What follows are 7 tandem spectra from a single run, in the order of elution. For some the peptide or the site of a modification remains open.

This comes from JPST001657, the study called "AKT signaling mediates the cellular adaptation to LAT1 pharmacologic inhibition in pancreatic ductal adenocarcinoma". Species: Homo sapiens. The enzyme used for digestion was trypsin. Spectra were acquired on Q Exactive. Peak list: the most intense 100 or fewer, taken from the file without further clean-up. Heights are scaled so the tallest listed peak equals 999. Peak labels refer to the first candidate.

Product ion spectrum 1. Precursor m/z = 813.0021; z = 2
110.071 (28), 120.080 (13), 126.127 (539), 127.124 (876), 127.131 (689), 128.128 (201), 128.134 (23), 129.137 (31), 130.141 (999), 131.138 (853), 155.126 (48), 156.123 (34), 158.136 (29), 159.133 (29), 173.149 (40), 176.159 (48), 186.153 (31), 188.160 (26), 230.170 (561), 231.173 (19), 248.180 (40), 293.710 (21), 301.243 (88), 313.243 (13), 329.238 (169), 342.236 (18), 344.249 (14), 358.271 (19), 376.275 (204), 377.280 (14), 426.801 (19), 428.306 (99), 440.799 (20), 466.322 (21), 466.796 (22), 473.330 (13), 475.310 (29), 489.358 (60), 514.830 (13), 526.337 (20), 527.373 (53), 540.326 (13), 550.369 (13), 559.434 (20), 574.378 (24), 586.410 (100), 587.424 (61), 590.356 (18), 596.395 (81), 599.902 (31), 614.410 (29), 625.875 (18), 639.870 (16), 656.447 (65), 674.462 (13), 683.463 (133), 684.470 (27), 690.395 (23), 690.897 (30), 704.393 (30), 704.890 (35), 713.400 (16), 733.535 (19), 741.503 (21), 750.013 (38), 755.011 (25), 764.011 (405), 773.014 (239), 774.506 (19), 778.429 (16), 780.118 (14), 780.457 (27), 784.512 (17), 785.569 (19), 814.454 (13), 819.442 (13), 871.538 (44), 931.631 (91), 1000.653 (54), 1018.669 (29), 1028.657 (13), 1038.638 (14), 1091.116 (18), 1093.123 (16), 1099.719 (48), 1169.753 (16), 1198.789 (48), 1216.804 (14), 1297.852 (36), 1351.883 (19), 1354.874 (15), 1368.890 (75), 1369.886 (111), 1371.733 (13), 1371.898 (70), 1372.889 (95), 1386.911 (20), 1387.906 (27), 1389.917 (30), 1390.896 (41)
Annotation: 130.141: tag reporter; 127.124: tag reporter; 131.138: tag reporter; 127.131: tag reporter; 230.170: tag ion; 126.127: tag reporter; 764.011: precursor-98(2+); 376.275: y1; 128.128: tag reporter; 329.238: b1; 428.306: b2; 931.631: y4; 301.243: a1; 596.395: b4-98; 1000.653: y5-98; 527.373: b3; 1198.789: y7-98; 1099.719: y6-98; 129.137: tag reporter; 599.902: y7-98(2+); 128.134: tag reporter; 466.322: y4(2+); 733.535: y2; 231.173: tag ion M+1; 377.280: y1 M+1; 550.369: y6-98(2+)
Hits:
  [+229.1629]-VVVS[+79.9663]PTK[+229.1629]K[+229.1629] (very strong)
Formula: C63[13C]12H133N13[15N]3O20P
Calculated monoisotopic mass: 1623.9933 Da

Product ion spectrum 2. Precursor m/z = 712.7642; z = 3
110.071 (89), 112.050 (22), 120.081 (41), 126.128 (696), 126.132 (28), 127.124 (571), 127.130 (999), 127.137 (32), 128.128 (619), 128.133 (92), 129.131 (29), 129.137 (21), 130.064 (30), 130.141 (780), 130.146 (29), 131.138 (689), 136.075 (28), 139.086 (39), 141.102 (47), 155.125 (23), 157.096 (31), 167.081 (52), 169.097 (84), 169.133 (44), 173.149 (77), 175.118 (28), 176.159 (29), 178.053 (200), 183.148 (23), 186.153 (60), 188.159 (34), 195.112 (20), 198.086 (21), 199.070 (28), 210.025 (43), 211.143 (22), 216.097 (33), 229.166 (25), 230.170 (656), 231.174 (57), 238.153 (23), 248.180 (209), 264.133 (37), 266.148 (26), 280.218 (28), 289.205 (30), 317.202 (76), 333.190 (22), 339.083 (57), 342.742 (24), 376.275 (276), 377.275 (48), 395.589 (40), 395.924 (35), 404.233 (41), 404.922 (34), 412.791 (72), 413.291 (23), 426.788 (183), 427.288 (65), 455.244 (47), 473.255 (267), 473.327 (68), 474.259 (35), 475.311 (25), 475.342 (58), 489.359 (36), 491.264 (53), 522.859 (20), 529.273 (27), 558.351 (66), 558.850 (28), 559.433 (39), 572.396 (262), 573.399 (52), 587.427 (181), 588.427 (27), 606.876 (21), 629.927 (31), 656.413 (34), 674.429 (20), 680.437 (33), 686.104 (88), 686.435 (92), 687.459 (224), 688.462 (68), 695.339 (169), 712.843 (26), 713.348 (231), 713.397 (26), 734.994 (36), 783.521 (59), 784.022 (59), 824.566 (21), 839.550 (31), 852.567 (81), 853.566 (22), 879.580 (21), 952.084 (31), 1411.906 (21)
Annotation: 127.130: tag reporter; 130.141: tag reporter; 126.128: tag reporter; 131.138: tag reporter; 230.170: tag ion; 128.128: tag reporter; 127.124: tag reporter; 376.275: y1; 473.255: b3-98; 572.396: y3-18; 687.459: y4; 128.133: tag reporter; 317.202: b1; 688.462: y4 M+1; 784.022: y10(2+) M+1; 783.521: y10(2+); 231.174: tag ion M+1; 573.399: y3-18 M+1; 377.275: y1 M+1; 404.233: b2; 489.359: y2; 734.994: y9(2+); 474.259: b3-98 M+1; 127.137: tag reporter; 629.927: y7(2+); 289.205: a1; 129.131: tag reporter; 130.146: tag reporter; 126.132: tag reporter; 129.137: tag reporter; 879.580: int(PPILTK[+229.1629]); 522.859: y5(2+)
Hits:
  [+229.1629]-SSS[+79.9663]PPILTK[+229.1629]PTLK[+229.1629] (strong)
Formula: C86[13C]12H170N18[15N]3O28P
Calculated monoisotopic mass: 2135.2575 Da

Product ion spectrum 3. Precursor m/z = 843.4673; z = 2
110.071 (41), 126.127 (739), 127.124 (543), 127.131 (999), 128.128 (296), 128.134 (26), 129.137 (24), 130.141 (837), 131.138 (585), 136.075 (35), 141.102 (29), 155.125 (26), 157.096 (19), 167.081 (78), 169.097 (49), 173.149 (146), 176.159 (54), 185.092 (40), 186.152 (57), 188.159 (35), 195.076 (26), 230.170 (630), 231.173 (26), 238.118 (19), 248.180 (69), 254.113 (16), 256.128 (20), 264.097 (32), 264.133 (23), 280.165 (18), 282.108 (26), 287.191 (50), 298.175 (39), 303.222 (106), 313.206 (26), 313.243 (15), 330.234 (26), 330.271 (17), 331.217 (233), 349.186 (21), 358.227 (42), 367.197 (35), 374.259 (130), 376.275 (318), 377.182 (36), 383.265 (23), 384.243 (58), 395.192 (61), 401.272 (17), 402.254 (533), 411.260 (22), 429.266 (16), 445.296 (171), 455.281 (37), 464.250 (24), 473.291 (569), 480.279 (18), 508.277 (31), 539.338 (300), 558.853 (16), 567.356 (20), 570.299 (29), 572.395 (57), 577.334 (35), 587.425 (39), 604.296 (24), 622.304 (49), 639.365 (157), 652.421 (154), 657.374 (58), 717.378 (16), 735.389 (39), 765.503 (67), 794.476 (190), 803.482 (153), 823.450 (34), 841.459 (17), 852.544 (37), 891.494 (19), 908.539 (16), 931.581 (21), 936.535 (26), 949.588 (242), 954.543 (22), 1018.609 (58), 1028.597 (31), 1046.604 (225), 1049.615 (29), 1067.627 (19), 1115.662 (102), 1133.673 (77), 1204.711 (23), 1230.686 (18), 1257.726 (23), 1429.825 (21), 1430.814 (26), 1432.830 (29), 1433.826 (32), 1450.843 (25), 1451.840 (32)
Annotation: 127.131: tag reporter; 130.141: tag reporter; 126.127: tag reporter; 230.170: tag ion; 131.138: tag reporter; 473.291: b3; 127.124: tag reporter; 402.254: b2; 376.275: y1; 539.338: y2; 128.128: tag reporter; 949.588: y6; 331.217: b1; 794.476: precursor-98(2+); 445.296: a3; 639.365: b5-98; 652.421: y3; 374.259: a2; 303.222: a1; 1115.662: y8-98; 167.081: int(PS-18); 765.503: y4; 1018.609: y7-98; 384.243: b2-18; 169.097: int(AP); 185.092: int(PS); 298.175: int(PSL); 455.281: b3-18; 852.544: y5; 136.075: imm(Y); 823.450: b7-98; 1049.615: b9-98; 141.102: int(AP-28); 936.535: b8-98; 128.134: tag reporter; 231.173: tag ion M+1; 129.137: tag reporter; 1257.726: y10-98; 411.260: int(PSLL); 931.581: y6-18; 157.096: int(PS-28); 280.165: int(PSL-18)
Hits:
  [+229.1629]-TAAPS[+79.9663]PSLLYK[+229.1629] (very strong)
Formula: C69[13C]8H127N14[15N]2O23P
Calculated monoisotopic mass: 1684.9207 Da

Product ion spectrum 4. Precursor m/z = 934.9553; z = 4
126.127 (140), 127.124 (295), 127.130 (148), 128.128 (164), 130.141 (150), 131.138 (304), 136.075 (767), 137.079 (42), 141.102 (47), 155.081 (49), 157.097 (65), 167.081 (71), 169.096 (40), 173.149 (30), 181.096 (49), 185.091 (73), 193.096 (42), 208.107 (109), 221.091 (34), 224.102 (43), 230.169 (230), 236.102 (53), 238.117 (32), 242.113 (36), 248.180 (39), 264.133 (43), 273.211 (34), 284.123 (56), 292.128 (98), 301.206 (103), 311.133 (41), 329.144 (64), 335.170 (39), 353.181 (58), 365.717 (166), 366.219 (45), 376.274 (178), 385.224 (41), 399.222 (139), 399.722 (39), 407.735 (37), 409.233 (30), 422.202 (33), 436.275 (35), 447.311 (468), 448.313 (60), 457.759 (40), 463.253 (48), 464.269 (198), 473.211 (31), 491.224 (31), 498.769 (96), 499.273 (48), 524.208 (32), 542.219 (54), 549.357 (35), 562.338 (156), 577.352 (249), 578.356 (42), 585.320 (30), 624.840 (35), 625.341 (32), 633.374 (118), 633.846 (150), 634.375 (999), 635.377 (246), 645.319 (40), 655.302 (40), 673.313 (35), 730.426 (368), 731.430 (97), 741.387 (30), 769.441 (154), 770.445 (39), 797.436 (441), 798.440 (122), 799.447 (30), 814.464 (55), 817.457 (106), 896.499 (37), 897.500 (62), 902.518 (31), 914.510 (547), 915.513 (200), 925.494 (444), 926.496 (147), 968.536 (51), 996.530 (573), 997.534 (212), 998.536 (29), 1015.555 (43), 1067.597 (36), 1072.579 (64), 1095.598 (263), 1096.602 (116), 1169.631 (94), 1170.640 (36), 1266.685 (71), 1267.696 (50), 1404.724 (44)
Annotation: 634.375: b4; 136.075: imm(Y); 996.530: b7; 914.510: y7; 447.311: y2; 925.494: b6; 797.436: b5; 730.426: y5; 131.138: tag reporter; 127.124: tag reporter; 1095.598: b8; 577.352: b3; 635.377: b4 M+1; 230.169: tag ion; 997.534: b7 M+1; 915.513: y7 M+1; 464.269: b2; 376.274: y1; 365.717: y5(2+); 128.128: tag reporter; 562.338: y3; 769.441: a5; 130.141: tag reporter; 633.846: y11(2+); 127.130: tag reporter; 926.496: b6 M+1; 126.127: tag reporter; 798.440: b5 M+1; 633.374: y4; 1096.602: b8 M+1; 817.457: y6; 301.206: b1; 292.128: int(YQ); 731.430: y5 M+1; 1169.631: y10; 185.091: int(PS); 167.081: int(PS-18); 1266.685: y11; 157.097: int(PS-28); 329.144: int(PSGS); 1072.579: y9; 897.500: a6; 448.313: y2 M+1; 353.181: int(PPGT); 284.123: int(PAD); 968.536: a7; 1267.696: y11 M+1; 155.081: int(PG); 141.102: int(PA-28); 366.219: y5(2+) M+1; 224.102: int(PSG-18); 1015.555: y8; 264.133: int(YQ-28); 578.356: b3 M+1; 137.079: imm(Y) M+1; 193.096: int(GY-28); 169.096: int(PA); 457.759: y7(2+); 770.445: a5 M+1; 896.499: y7-18; 1170.640: y10 M+1; 242.113: int(PSG); 1067.597: a8; 436.275: a2; 624.840: y11-18(2+); 549.357: a3; 221.091: int(GY); 273.211: a1; 625.341: y11-18(2+) M+1; 409.233: y6(2+); 799.447: b5 M+2; 585.320: y10(2+); 998.536: b7 M+2
Hits:
  [+229.1629]-AYLGYQAVPSGSSGSLSTSSSSS[+79.9663]PPGTPSPADAK[+229.1629] (very weak)
  [+229.1629]-AYLGYQAVPS[+79.9663]GSSGSLSTSSSSSPPGTPSPADAK[+229.1629] (very weak)
  [+229.1629]-AYLGYQAVPSGSSGS[+79.9663]LSTSSSSSPPGTPSPADAK[+229.1629] (very weak)
  [+229.1629]-AYLGYQAVPSGS[+79.9663]SGSLSTSSSSSPPGTPSPADAK[+229.1629] (very weak)
The peaks do not settle the modification site.

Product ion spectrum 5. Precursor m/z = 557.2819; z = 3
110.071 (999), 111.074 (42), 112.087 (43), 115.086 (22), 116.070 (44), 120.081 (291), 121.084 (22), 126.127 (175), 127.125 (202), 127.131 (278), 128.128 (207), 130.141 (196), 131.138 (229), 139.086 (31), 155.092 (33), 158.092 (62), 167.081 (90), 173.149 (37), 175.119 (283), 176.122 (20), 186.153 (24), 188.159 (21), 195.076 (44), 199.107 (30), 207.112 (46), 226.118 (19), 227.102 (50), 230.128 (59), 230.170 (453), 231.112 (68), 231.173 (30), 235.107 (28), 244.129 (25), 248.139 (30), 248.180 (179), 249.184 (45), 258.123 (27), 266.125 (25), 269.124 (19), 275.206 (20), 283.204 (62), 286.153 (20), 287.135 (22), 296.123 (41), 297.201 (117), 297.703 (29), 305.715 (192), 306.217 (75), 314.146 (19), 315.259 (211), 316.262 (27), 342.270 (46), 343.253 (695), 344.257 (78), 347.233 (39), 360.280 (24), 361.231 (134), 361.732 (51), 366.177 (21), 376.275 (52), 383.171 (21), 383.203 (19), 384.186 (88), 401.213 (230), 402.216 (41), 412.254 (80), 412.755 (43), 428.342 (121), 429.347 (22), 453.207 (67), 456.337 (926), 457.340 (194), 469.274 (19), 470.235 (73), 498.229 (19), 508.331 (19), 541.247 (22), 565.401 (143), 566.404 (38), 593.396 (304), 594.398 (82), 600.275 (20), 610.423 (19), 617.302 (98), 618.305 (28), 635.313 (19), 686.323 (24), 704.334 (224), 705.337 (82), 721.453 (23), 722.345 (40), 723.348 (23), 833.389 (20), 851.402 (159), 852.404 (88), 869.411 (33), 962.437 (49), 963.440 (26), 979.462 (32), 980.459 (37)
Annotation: 110.071: imm(H); 456.337: b2; 343.253: b1; 230.170: tag ion; 593.396: b3; 120.081: imm(F); 175.119: y1; 127.131: tag reporter; 401.213: y3; 131.138: tag reporter; 704.334: y6-98; 315.259: a1; 128.128: tag reporter; 127.125: tag reporter; 130.141: tag reporter; 457.340: b2 M+1; 126.127: tag reporter; 851.402: y7-98; 565.401: a3; 361.231: b4(2+); 428.342: a2; 297.201: b3(2+); 617.302: y5-18; 852.404: y7-98 M+1; 384.186: y3-17; 594.398: b3 M+1; 705.337: y6-98 M+1; 344.257: b1 M+1; 470.235: y4-18; 158.092: y1-17; 361.732: b4(2+) M+1; 227.102: int(PE); 207.112: int(FS-28); 112.087: imm(R-17); 111.074: imm(H) M+1; 402.216: y3 M+1; 566.404: a3 M+1; 980.459: y8-98 M+1; 979.462: y8-98; 199.107: int(PE-28); 231.173: tag ion M+1; 297.703: b3(2+) M+1; 618.305: y5-18 M+1; 235.107: int(FS); 316.262: a1 M+1; 266.125: int(HQ); 721.453: b4; 121.084: imm(F) M+1; 429.347: a2 M+1; 287.135: y2-17; 176.122: y1 M+1; 286.153: y2-18; 635.313: y5; 383.203: y3-18; 469.274: b6-98(2+)
Hits:
  [+229.1629]-LLHQFS[+79.9663]FSPER (strong)
  [+229.1629]-LLHQFSFS[+79.9663]PER (very weak)
The peaks do not settle the modification site.
Formula: C71[13C]4H114N18[15N]O22P
Calculated monoisotopic mass: 1668.8228 Da

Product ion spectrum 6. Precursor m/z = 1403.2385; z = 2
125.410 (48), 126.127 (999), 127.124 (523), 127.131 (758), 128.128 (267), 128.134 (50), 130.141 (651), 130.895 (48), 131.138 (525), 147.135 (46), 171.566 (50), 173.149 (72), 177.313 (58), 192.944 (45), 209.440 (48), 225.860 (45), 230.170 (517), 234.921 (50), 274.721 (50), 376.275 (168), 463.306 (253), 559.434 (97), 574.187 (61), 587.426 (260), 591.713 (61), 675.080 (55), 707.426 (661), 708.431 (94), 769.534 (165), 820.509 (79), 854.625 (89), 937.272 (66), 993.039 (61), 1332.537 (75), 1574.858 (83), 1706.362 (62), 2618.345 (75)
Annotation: 126.127: tag reporter; 127.131: tag reporter; 707.426: y4; 130.141: tag reporter; 131.138: tag reporter; 127.124: tag reporter; 230.170: tag ion; 128.128: tag reporter; 587.426: b1; 463.306: y2; 376.275: y1; 769.534: b3-98; 559.434: a1; 708.431: y4 M+1; 1574.858: b10-98; 820.509: y5; 128.134: tag reporter
Hits:
  [+229.1629]-K[+229.1629]LS[+79.9663]LGQYDNDAGGQLPFSK[+229.1629] (strong)
Formula: C114[13C]12H201N27[15N]3O39P
Calculated monoisotopic mass: 2804.4718 Da

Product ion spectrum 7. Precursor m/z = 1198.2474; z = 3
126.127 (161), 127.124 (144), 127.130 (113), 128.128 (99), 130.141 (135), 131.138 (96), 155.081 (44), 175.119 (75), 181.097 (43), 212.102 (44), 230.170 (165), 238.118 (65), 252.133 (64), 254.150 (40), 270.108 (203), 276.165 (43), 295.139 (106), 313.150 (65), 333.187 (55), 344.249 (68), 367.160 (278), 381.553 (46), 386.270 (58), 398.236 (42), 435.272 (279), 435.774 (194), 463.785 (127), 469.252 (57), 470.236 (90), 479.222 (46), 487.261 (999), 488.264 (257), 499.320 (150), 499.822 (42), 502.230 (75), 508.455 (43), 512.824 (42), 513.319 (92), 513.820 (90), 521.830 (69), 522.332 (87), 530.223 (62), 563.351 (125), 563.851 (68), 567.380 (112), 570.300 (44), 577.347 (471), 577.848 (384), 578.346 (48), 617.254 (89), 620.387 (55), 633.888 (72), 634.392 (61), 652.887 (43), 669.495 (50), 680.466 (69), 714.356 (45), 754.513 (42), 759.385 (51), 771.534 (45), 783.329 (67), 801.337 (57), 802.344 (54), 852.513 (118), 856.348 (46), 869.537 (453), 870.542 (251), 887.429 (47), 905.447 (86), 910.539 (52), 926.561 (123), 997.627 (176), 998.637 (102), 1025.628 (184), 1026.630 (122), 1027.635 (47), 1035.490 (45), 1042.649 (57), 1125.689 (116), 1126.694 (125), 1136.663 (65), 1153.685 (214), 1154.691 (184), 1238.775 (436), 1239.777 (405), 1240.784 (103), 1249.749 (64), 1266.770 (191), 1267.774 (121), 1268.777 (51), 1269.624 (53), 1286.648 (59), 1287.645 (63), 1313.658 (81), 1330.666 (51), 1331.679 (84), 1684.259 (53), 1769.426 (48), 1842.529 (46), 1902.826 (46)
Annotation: 487.261: y5; 577.347: b9(2+); 869.537: b6; 1238.775: a10; 1239.777: a10 M+1; 577.848: b9(2+) M+1; 435.272: b6(2+); 367.160: int(PPGD); 488.264: y5 M+1; 870.542: b6 M+1; 1153.685: b9; 270.108: int(PGD); 435.774: b6(2+) M+1; 1266.770: b10; 1154.691: b9 M+1; 1025.628: b8; 997.627: a8; 230.170: tag ion; 126.127: tag reporter; 127.124: tag reporter; 130.141: tag reporter; 463.785: b7(2+); 1126.694: a9 M+1; 926.561: b7; 1026.630: b8 M+1; 1267.774: b10 M+1; 852.513: b6-17; 1125.689: a9; 127.130: tag reporter; 567.380: b3-17; 1240.784: a10 M+2; 998.637: a8 M+1; 128.128: tag reporter; 131.138: tag reporter; 513.319: b8(2+); 470.236: y5-17; 513.820: b8(2+) M+1; 617.254: int(PPGDYS); 905.447: y9-98; 175.119: y1; 633.888: b10(2+); 680.466: b4-17; 313.150: int(PGGT); 1136.663: b9-17; 1249.749: b10-17; 252.133: int(PPG); 530.223: int(PPGDY); 634.392: b10(2+) M+1; 1286.648: b23-18(2+); 386.270: b1; 469.252: y5-18; 333.187: y3; 1330.666: y14-98; 1268.777: b10 M+2; 578.346: b9(2+) M+2; 1027.635: b8 M+2; 856.348: y8; 212.102: int(PGG); 155.081: int(PG); 570.300: y6-98; 276.165: y2; 754.513: b5; 398.236: int(GVQL)
Hits:
  [+229.1629]-RVVLGDGVQLPPGDYSTT[+79.9663]PGGTLFSTT[+79.9663]PGGTR (very weak)
  [+229.1629]-RVVLGDGVQLPPGDY[+79.9663]STTPGGTLFSTT[+79.9663]PGGTR (very weak)
  [+229.1629]-RVVLGDGVQLPPGDYS[+79.9663]TTPGGTLFSTT[+79.9663]PGGTR (very weak)
  [+229.1629]-RVVLGDGVQLPPGDYST[+79.9663]TPGGTLFSTT[+79.9663]PGGTR (very weak)
The peaks do not settle the modification site.